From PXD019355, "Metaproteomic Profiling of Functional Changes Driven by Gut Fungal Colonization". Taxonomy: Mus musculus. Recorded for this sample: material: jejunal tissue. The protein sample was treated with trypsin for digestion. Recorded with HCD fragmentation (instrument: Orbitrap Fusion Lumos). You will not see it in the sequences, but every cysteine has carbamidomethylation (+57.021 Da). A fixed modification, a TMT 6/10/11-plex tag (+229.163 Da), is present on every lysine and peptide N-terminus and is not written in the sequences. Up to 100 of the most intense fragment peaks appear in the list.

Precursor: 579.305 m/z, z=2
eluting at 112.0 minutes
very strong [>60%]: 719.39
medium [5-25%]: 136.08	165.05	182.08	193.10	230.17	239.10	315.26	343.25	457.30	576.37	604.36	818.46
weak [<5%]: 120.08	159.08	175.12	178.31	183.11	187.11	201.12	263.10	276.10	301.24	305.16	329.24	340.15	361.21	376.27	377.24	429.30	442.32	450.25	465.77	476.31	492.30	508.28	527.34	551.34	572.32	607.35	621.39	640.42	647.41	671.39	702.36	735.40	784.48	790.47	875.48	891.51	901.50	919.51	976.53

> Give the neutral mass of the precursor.
Applying (m/z − 1.00728) × 2 yields 1156.595 Da.

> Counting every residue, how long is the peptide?
It contains 8 residues.

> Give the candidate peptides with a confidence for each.
INFDVTGY
P(correct): 0.99

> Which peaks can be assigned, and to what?
Imm-F 120.08, Imm-Y 136.08, int TG 159.08, y1 182.08, int VT-H2O 183.11, int VT 201.12, cleaved tag 230.17, y2 239.10, int FD 263.10, a1 315.26, y3 340.15, b1 343.25, a2 429.30, b2 457.30, a3 576.37, b3 604.36, b4-NH3 702.36, b4 719.39, a5 790.47, b5 818.46, a6 891.51, b6-H2O 901.50, b6 919.51, b7 976.53

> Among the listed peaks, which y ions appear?
y1, y2 and y3.

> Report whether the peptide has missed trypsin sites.
Zero.